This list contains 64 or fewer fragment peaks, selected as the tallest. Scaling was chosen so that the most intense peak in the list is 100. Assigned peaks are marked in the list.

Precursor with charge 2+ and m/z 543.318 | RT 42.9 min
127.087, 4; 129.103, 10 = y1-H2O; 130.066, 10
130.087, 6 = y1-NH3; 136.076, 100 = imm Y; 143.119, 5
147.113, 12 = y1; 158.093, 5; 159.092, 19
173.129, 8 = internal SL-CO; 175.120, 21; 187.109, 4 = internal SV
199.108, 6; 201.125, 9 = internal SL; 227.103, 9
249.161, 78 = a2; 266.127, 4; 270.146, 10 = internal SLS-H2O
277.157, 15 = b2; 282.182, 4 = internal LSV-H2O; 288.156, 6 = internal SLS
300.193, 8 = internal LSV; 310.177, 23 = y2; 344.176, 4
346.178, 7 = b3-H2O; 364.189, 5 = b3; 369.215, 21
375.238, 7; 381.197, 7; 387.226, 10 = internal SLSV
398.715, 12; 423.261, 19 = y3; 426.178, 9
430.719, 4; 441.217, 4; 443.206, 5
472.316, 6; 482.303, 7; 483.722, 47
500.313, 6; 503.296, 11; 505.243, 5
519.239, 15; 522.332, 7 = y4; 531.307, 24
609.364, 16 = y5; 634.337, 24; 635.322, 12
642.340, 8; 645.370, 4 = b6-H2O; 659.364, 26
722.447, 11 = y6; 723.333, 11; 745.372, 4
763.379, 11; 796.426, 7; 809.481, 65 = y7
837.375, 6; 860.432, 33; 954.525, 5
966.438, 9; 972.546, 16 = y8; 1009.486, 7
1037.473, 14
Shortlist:
1. LYSLSVLYK (0.99)
Mods: none | Chemical formula: C53H84N10O14 | Monoisotopic mass: 1084.6168 Da | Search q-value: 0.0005 | Measured neutral mass: 1084.621 Da | Residues whose order the peaks leave open: none

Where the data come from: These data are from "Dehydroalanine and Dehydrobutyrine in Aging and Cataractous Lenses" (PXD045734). The sample derives from Homo sapiens. Recorded for this sample: material: lens fiber cells; extract: urea-insoluble fraction; lens region: outer nucleus. The digestion used trypsin. Fragmentation was carried out by HCD, with Q Exactive as the instrument.